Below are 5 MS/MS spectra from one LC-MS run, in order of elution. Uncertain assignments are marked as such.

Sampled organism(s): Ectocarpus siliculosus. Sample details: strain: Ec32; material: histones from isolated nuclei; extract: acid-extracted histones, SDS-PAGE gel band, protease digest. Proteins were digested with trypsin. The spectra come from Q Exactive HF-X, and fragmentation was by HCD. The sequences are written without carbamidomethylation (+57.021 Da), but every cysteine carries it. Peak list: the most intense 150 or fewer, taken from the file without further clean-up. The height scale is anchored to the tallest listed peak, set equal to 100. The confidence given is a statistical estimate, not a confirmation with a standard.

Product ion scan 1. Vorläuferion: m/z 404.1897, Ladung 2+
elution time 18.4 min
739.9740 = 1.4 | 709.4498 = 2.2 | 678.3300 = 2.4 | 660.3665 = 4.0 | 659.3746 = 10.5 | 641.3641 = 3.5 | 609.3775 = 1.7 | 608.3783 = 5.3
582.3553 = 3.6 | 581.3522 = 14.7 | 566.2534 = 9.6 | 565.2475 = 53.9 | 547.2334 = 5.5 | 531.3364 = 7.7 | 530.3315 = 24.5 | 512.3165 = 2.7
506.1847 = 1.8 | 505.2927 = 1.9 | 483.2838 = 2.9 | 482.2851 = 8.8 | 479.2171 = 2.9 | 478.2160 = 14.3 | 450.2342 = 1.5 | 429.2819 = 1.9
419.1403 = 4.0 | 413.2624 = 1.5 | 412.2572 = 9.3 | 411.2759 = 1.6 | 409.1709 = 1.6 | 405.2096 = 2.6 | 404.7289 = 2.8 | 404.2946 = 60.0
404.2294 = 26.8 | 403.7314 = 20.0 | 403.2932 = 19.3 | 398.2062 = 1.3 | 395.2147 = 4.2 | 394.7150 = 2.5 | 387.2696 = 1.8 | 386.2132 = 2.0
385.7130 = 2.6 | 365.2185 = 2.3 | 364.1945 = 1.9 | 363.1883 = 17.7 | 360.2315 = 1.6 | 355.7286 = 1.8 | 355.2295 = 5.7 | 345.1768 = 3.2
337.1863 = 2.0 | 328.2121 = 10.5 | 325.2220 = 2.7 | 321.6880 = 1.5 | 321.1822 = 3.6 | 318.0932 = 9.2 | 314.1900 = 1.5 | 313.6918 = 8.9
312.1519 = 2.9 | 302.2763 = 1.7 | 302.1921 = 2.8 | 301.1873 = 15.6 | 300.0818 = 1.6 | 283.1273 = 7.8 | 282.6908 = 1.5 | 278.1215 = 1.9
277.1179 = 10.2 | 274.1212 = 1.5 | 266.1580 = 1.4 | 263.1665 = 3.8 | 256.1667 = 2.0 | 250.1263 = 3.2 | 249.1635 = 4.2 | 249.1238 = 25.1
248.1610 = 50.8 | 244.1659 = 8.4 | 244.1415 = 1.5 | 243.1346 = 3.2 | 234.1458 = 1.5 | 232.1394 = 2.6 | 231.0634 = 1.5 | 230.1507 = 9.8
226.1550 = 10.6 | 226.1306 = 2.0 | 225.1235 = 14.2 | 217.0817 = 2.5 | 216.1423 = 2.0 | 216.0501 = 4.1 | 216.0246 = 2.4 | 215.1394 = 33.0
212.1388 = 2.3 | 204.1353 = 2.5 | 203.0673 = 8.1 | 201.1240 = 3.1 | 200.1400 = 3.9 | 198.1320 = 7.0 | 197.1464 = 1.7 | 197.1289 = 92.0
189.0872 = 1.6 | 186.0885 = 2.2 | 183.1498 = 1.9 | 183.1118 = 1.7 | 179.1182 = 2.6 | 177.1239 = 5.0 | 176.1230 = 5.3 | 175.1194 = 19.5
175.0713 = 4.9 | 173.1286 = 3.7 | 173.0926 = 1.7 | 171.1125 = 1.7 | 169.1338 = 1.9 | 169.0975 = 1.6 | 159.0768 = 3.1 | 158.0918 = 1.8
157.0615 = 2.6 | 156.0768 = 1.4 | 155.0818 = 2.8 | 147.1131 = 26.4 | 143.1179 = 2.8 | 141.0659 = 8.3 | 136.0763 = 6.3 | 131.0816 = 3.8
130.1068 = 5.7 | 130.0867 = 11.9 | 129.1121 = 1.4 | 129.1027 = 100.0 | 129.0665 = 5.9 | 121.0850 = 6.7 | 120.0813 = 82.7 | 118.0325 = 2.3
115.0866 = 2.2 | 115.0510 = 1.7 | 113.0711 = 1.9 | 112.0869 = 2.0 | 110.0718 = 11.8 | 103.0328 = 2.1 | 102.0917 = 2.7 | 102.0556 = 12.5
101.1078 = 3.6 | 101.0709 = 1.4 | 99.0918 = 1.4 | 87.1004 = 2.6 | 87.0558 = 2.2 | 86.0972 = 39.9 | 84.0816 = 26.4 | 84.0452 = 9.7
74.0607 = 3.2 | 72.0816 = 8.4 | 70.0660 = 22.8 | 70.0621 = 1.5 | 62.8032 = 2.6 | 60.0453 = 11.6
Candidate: ELSDDTK 0.98
PTMs: none
Protein: PDZ domain-containing protein (Esi_0082_0088, D8LTE7)
Taxon: Ectocarpus siliculosus
Explained peaks: 60.0453 immonium S, 74.0607 immonium T, 84.0452 immonium E-H2O, 84.0816 immonium K-NH3, 86.0972 immonium L/I, 87.1004 immonium L/I iso1, 101.1078 immonium K, 102.0556 a1, 129.1027 y1-H2O, 130.0867 y1-NH3, 130.1068 y1-H2O iso1, 147.1131 y1, 215.1394 a2, 216.1423 a2 iso1, 225.1235 b2-H2O, 230.1507 y2-H2O, 243.1346 b2, 248.1610 y2, 249.1635 y2 iso1, 274.1212 y5-H2O(2+), 283.1273 y5(2+), 300.0818 int. SDD-H2O, 318.0932 int. SDD, 345.1768 y3-H2O, 363.1883 y3, 364.1945 y3 iso1, 419.1403 int. SDDT, 478.2160 y4, 479.2171 y4 iso1, 547.2334 y5-H2O, 565.2475 y5, 566.2534 y5 iso1, 678.3300 y6

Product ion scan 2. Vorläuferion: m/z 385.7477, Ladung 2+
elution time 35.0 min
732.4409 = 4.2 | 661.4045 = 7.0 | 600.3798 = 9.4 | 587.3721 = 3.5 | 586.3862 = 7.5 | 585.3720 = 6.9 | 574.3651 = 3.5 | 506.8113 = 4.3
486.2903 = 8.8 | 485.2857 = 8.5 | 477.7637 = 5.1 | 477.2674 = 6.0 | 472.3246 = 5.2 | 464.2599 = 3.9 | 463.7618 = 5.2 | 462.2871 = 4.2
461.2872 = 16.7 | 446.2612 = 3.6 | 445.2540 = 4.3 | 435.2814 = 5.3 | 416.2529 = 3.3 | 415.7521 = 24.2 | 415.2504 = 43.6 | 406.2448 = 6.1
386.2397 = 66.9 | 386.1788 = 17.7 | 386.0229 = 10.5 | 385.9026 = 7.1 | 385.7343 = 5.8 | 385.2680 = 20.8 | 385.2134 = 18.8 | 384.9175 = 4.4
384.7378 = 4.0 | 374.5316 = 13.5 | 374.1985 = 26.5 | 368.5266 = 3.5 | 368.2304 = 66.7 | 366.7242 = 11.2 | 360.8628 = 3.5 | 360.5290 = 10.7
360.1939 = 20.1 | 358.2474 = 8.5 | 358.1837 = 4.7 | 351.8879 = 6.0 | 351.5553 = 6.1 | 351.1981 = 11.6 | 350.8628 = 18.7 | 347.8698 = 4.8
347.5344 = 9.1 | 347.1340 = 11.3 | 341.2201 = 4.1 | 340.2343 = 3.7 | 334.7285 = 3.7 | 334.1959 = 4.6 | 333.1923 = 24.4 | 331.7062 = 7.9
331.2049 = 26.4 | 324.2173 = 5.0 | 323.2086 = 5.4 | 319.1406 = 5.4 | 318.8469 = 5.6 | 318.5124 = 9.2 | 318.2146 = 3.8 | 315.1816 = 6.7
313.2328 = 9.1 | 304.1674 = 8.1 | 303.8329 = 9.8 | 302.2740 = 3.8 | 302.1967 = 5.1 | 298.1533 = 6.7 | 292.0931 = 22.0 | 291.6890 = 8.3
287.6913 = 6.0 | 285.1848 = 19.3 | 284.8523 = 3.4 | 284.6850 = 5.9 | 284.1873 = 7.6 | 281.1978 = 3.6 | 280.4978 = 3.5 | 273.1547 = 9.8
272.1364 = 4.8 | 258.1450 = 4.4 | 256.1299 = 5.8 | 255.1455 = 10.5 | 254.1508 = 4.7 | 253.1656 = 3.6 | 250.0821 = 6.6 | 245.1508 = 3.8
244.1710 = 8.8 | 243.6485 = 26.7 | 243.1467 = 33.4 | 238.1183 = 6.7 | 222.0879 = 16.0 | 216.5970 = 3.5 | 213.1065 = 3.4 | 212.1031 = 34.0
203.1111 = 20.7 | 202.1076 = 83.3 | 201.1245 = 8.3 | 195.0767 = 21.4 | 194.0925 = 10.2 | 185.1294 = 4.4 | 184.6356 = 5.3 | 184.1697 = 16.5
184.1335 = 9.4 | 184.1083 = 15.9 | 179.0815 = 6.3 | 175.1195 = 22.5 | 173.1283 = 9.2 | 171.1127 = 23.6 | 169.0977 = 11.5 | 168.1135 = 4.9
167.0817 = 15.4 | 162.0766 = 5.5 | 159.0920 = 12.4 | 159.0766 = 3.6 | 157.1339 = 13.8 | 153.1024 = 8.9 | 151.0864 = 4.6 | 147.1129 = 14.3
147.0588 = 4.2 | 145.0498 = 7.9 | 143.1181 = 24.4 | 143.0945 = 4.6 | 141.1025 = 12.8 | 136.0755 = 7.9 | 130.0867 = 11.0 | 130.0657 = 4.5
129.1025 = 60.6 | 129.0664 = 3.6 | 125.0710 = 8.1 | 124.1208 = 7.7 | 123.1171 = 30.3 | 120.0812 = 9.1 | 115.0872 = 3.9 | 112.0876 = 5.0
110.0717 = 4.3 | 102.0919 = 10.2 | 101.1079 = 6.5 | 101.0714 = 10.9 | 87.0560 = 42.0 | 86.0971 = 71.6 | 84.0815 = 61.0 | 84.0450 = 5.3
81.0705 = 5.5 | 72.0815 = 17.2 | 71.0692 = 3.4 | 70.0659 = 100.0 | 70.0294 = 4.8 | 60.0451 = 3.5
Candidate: none found

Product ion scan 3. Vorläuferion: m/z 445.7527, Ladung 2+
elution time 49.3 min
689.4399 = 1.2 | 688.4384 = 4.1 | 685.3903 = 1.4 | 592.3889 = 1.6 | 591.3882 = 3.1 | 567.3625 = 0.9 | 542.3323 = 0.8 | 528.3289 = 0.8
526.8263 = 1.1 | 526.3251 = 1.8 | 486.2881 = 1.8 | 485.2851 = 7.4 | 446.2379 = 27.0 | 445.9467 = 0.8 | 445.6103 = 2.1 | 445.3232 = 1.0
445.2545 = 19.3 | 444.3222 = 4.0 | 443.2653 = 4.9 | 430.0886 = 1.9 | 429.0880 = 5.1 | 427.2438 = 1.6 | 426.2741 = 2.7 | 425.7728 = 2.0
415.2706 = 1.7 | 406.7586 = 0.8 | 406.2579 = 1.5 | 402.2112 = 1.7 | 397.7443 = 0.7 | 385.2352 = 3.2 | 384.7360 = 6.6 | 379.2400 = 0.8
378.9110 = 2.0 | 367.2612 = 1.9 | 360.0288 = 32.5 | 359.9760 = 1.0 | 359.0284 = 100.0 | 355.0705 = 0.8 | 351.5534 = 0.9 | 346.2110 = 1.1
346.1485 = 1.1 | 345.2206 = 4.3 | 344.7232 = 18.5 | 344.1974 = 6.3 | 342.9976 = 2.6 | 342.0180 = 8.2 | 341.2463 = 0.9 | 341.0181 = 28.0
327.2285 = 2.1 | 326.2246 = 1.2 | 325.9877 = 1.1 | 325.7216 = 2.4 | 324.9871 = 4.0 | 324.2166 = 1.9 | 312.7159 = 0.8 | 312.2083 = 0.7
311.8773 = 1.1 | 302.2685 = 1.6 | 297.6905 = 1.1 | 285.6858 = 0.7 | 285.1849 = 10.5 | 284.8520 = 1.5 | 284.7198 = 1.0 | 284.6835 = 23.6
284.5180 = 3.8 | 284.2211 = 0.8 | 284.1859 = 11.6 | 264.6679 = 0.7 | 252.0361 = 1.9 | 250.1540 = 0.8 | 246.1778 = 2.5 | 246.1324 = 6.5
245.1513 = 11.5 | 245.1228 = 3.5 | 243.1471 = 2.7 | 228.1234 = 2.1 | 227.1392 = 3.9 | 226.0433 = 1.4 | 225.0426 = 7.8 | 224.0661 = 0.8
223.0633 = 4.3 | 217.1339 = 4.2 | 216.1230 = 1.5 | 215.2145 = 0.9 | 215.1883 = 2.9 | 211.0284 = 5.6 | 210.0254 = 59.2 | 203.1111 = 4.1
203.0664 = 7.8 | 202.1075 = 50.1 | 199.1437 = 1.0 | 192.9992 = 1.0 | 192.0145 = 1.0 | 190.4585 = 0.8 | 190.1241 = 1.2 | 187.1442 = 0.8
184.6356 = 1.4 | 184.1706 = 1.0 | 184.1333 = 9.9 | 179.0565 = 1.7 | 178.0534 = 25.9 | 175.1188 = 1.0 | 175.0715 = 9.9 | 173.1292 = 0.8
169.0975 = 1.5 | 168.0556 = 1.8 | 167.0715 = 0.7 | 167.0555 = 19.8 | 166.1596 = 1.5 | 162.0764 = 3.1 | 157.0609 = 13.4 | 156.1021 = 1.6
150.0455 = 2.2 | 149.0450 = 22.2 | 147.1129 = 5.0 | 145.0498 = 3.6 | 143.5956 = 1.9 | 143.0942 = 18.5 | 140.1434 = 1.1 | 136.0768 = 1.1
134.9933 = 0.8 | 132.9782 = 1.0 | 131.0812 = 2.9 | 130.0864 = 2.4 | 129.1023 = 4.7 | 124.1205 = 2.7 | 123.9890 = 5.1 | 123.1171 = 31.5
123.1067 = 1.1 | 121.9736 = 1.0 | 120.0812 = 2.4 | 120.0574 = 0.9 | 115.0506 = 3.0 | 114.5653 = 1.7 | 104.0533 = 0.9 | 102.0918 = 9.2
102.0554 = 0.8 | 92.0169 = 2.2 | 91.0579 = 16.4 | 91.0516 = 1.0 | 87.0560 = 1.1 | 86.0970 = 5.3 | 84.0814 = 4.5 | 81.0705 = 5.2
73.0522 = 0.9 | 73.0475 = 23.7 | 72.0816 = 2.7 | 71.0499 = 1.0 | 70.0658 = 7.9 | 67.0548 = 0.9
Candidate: SDPFVVVK 0.35 or another sequence or form 0.65
Explained peaks: 70.0658 immonium P, 72.0816 immonium V, 84.0814 immonium K-NH3, 120.0812 immonium F, 129.1023 y1-H2O, 130.0864 y1-NH3, 147.1129 y1, 175.0715 a2, 203.0664 b2, 246.1778 y2, 344.7232 y6(2+), 591.3882 y5, 592.3889 y5 iso1, 688.4384 y6, 689.4399 y6 iso1

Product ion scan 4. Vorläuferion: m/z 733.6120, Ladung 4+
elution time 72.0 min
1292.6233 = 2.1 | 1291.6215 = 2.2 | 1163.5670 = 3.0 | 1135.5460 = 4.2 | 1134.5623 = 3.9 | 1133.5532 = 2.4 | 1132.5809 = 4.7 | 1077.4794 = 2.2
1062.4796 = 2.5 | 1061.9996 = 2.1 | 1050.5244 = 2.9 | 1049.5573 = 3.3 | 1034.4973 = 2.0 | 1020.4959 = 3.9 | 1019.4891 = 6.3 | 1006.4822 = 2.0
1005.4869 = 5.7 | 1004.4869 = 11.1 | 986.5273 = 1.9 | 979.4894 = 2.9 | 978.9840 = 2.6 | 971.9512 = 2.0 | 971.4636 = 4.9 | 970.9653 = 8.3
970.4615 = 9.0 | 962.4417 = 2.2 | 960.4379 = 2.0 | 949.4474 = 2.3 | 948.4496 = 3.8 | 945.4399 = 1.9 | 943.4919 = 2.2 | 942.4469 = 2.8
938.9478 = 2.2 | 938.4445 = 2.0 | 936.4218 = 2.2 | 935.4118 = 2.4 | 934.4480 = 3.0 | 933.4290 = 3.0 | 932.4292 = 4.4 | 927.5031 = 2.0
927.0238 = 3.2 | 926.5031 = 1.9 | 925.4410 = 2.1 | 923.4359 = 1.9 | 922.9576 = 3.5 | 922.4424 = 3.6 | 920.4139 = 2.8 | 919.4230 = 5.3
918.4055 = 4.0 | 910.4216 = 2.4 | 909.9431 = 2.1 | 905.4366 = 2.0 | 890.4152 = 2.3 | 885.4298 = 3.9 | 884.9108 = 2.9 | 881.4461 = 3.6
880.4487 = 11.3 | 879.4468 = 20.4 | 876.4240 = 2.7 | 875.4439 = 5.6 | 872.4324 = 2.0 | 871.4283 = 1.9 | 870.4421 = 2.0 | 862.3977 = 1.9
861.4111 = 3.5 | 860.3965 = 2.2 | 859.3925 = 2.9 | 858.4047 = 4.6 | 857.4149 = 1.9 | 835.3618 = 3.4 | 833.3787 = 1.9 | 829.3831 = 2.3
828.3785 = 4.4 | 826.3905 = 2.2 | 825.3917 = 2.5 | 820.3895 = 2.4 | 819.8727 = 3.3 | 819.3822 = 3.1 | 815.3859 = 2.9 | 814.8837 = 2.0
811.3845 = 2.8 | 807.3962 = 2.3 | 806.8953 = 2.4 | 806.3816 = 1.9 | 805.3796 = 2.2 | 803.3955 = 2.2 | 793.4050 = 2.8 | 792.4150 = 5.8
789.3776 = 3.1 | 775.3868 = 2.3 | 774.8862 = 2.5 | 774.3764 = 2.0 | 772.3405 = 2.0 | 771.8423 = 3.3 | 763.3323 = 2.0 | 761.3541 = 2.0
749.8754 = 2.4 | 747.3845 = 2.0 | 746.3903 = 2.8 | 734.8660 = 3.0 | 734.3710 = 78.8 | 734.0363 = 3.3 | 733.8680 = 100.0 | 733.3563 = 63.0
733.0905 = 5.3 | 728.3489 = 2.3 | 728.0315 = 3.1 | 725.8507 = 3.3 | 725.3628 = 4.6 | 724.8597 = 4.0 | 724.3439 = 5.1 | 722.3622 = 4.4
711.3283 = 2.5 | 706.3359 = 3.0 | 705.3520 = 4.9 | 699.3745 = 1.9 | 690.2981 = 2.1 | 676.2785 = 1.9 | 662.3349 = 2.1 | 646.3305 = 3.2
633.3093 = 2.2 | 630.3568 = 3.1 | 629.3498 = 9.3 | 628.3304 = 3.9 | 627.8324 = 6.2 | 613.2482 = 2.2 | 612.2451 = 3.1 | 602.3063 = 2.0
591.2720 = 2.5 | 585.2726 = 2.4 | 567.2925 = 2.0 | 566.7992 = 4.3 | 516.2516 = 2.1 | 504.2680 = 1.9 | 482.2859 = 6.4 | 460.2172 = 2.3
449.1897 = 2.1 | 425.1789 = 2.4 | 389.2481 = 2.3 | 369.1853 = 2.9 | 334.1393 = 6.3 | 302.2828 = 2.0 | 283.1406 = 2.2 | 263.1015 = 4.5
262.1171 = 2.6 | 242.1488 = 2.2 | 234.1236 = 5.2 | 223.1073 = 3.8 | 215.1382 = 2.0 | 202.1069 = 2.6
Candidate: NFYYGIREHAM(+15.99)GSILNGISYFGLHR 0.95
PTMs: oxidation on M11
Protein: transketolase (Esi_0002_0327, D7FQF5)
Taxon: Ectocarpus siliculosus
Explained peaks: 234.1236 a2, 262.1171 b2, 425.1789 b3, 482.2859 y4, 629.3498 y5, 630.3568 y5 iso1, 725.3628 y19(3+), 763.3323 b13-NH3(2+), 771.8423 b13(2+), 772.3405 b13(2+) iso1, 792.4150 y6, 819.3822 b14-H2O(2+), 819.8727 b14-NH3(2+), 828.3785 b14(2+), 876.4240 b15-NH3(2+), 879.4468 y7, 880.4487 y7 iso1, 881.4461 y7 iso2, 884.9108 b15(2+), 970.4615 b17(2+), 970.9653 b17(2+) iso1, 971.4636 b17(2+) iso2, 1049.5573 y9, 1061.9996 b19-NH3(2+)

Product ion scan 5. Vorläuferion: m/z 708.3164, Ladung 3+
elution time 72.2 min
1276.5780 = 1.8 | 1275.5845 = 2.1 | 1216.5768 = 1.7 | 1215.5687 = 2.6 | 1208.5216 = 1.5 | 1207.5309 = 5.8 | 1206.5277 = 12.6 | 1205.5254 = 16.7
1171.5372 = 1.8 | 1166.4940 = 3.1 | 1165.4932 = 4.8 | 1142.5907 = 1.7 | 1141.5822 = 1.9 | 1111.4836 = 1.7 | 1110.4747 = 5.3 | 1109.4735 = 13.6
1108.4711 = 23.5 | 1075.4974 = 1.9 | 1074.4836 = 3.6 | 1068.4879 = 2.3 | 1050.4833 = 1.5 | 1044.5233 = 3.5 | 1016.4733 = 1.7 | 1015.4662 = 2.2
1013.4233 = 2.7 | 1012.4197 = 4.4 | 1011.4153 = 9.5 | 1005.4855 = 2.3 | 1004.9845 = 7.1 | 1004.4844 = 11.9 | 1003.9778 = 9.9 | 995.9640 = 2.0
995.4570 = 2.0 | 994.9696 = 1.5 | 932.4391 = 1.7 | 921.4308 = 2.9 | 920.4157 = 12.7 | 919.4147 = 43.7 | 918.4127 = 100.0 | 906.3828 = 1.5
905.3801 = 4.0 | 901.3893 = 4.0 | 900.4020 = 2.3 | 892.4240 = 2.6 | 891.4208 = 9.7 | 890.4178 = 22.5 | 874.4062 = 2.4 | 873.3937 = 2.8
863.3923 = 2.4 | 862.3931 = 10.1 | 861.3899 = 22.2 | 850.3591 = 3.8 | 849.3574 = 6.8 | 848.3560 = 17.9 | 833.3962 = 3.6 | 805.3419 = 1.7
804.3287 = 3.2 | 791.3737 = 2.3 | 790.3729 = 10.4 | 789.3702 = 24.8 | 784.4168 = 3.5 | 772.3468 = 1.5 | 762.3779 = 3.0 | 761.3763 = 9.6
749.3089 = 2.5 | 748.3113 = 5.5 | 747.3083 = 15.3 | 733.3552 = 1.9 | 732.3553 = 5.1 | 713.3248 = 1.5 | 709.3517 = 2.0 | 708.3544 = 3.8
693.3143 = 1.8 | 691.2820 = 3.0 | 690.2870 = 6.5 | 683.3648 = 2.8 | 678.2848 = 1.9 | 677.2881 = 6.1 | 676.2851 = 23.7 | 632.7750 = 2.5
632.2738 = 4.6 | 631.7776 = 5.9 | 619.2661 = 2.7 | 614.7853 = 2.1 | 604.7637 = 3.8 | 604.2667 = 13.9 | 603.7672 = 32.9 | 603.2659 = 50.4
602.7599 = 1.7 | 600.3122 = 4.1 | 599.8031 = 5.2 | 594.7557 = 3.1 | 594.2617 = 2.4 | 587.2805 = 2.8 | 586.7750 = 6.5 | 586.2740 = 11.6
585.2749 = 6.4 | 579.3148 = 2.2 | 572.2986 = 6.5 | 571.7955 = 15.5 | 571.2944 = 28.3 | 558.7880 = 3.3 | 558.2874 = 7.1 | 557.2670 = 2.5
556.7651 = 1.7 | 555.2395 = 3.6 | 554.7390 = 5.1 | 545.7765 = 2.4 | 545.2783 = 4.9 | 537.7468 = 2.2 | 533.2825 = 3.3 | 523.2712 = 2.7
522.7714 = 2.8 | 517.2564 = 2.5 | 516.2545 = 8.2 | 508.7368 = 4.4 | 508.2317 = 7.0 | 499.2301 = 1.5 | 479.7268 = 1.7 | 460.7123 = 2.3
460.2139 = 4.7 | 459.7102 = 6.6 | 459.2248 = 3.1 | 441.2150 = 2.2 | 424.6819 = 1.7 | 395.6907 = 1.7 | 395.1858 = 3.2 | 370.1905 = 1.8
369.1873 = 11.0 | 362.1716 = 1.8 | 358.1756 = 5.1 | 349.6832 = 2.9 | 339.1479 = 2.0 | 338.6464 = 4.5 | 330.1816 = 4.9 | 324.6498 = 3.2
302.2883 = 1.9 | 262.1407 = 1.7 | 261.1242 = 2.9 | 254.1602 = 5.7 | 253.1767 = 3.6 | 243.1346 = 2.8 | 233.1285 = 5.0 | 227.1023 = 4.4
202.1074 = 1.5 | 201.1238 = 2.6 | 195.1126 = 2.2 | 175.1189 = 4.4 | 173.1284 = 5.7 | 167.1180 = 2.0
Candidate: none found